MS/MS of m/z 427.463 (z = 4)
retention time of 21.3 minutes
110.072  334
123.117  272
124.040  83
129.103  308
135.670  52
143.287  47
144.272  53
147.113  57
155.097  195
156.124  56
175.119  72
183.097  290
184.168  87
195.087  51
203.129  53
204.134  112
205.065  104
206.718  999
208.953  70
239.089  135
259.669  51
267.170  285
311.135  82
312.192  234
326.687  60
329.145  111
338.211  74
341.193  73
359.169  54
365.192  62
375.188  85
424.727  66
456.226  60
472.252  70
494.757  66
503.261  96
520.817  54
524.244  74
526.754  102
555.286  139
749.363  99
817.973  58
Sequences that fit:
#1 QAEVNIGM[Oxidation]VGHVDHGK, very strong, 99%
Chemical formula: C71H115N23O24S
Bond coverage: 9 of 15
Protein: Translation initiation factor 2 subunit gamma (eif2g, Q8U082)
Organism: Pyrococcus furiosus
Labelled peaks:
m/z 110.072: imm. H
m/z 129.103: y1-H2O
m/z 555.286: y5
m/z 204.134: y2
m/z 329.145: b3
m/z 526.754: y10^2+
m/z 749.363: y7
m/z 375.188: y7^2+
m/z 311.135: b3-H2O
m/z 524.244: b5-H2O
m/z 341.193: y3
m/z 424.727: y8^2+
m/z 456.226: y4
m/z 147.113: y1

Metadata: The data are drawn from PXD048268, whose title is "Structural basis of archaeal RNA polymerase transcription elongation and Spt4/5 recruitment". Biological source: Pyrococcus furiosus. Structure-function study of archaeal RNA polymerase and Spt4/5 in Pyrococcus furiosus. Affinity purification-mass spectrometry compared His-tagged RNA polymerase (rpoD-tagged strain) pulldowns with a His-tag-only control strain to identify interacting proteins, four replicates each. Proteins were digested with trypsin. Mass spectrometer used: Q Exactive HF.